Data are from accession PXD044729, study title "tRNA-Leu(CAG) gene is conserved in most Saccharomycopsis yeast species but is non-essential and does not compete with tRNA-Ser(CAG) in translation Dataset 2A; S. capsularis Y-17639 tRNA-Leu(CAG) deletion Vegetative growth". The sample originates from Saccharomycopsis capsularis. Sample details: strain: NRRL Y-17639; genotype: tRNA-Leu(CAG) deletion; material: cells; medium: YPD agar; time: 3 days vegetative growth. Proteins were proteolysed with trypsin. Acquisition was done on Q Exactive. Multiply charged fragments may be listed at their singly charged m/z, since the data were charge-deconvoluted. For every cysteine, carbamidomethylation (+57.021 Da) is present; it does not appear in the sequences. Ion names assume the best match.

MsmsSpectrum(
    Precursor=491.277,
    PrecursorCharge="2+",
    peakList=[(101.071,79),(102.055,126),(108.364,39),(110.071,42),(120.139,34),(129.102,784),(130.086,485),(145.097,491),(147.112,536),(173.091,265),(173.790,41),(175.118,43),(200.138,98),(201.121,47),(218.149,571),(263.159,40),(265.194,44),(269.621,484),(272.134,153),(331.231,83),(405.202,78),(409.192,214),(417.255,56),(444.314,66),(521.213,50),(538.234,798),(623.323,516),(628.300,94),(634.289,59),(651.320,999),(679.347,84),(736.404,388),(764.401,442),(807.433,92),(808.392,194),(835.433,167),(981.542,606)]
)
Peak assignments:
ion	m/z
y1 +K	147.112
y2 +A	218.149
y3 +L	331.231
y4 +I	444.314
b2 +RD	272.134
b3 +H	409.192
b4 +E	538.234
b4^2+	269.621
b5 +I	651.320
b6 +L	764.401
b7 +A	835.433
y1-H2O	129.102
y1-NH3	130.086
y2-H2O	200.138
y2-NH3	201.121
y7-H2O	807.433
b4-NH3	521.213
b5-NH3	634.289
a5	623.323
a6	736.404
parent	981.542
imm(E)	102.055
imm(H)	110.071
Peptide call: RDHEILAK (99%)
Chemical formula: C42H72N14O13
Protein: Hsp10 protein (DASC09_005420, A0AAV5QEZ1)
Residues: 94-101
Order taken from the database: R1-D2